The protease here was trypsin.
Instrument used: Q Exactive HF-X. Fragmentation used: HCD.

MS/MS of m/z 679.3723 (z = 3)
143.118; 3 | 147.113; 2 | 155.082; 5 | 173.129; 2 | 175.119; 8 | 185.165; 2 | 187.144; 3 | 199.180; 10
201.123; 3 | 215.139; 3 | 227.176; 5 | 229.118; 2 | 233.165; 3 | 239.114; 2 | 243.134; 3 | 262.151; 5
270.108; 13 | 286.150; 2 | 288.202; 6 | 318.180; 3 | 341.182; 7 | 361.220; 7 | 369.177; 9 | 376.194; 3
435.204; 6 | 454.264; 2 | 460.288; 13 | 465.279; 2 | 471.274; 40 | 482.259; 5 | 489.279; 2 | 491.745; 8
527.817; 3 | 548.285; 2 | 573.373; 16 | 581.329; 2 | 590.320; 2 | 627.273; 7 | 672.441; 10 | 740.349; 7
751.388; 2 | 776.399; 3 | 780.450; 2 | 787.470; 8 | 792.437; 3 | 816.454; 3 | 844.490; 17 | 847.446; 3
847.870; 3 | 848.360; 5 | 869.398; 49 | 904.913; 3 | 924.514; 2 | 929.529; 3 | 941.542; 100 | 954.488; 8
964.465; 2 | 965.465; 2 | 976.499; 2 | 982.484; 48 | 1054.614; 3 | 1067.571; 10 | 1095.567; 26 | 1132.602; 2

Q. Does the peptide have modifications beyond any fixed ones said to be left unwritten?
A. No reportable modification.

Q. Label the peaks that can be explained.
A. 155.082: int(PG), 175.119: y1, 199.180: int(LL-CO), 201.123: int(DL-CO), 215.139: int(LE-CO), 227.176: int(LL), 229.118: int(DL), 243.134: int(LE), 262.151: y2, 270.108: int(PGD), 286.150: b2, 361.220: y3, 369.177: int(PGDV), 435.204: b7^2+, 460.288: y4, 471.274: y9^2+, 482.259: int(PGDVL), 491.745: b8^2+, 527.817: y10^2+, 548.285: b9^2+, 573.373: y5, 581.329: int(PGDVLV), 627.273: b5, 672.441: y6, 787.470: y7, 844.490: y8, 869.398: b7, 924.514: y9-NH3, 941.542: y9, 954.488: a8, 964.465: b8-H2O, 965.465: b8-NH3, 982.484: b8, 1067.571: a9, 1095.567: b9

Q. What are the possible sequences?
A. ERPEDLELLPGDVLVVSR (99%)

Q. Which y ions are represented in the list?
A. y1, y2, y3, y4, y5, y6, y7, y8, y9 and y10.

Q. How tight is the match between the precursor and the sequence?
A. Computed m/z 679.3723, giving 0.0 ppm error.

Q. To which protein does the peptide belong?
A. Phosphatidylinositol 3-kinase regulatory subunit beta (PIK3R2, O00459), residues 18 to 35.

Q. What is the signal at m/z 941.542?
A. The peak at m/z 941.542 is assigned to y9, which represents the last 9 residues (PGDVLVVSR), charge 1+.